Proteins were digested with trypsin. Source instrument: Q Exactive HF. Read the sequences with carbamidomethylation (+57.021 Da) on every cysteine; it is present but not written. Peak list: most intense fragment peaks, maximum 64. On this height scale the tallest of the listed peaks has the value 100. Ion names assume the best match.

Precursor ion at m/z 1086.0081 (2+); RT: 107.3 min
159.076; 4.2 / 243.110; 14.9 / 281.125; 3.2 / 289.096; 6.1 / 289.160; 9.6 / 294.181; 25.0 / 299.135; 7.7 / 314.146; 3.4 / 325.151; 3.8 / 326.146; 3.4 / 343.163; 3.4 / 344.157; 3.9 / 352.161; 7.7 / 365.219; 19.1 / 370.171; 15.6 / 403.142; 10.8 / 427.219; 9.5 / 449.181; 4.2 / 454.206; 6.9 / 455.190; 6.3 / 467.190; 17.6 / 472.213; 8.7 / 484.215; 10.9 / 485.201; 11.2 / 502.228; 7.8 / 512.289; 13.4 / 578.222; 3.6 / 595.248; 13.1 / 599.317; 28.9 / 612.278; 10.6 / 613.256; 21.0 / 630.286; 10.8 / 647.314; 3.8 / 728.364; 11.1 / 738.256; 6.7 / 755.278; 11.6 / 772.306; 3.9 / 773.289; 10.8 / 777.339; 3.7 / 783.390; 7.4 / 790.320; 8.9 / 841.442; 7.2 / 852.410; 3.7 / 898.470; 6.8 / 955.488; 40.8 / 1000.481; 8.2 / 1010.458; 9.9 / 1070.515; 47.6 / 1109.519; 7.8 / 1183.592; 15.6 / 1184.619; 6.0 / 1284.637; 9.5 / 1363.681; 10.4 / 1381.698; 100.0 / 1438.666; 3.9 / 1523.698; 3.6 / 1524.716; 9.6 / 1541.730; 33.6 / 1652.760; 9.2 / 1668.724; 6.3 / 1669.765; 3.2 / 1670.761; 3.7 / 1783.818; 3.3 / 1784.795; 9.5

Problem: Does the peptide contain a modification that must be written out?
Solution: The answer is no.

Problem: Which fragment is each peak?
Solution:
y2	294.181
y3	365.219
y4	512.289
y5	599.317
y6	728.364
y7	841.442
y8	898.470
y9	955.488
y10	1070.515
y11	1183.592
y12	1284.637
y13	1381.698
y14	1541.730
y15	1669.765
y16	1783.818
b2	159.076
b6	502.228
b7	630.286
b8	790.320
y13-H2O	1363.681
y14-H2O	1523.698
y14-NH3	1524.716
y15-NH3	1652.760
b4-H2O	299.135
b5-H2O	370.171
b6-H2O	484.215
b6-NH3	485.201
b7-H2O	612.278
b7-NH3	613.256
b8-H2O	772.306
b8-NH3	773.289
internal NQ	243.110
internal QC	289.096
internal ANQ	314.146
internal IDGG	343.163
internal GTAN	344.157
internal NQC	403.142
internal PTID	427.219
y15 iso1	1670.761

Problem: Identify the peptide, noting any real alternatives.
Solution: {"GTGTANQCPTIDGGLESFAFK": "confident, 99%"}

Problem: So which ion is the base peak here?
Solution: m/z 1381.698: y13, the last 13 residues (PTIDGGLESFAFK), charge 1+.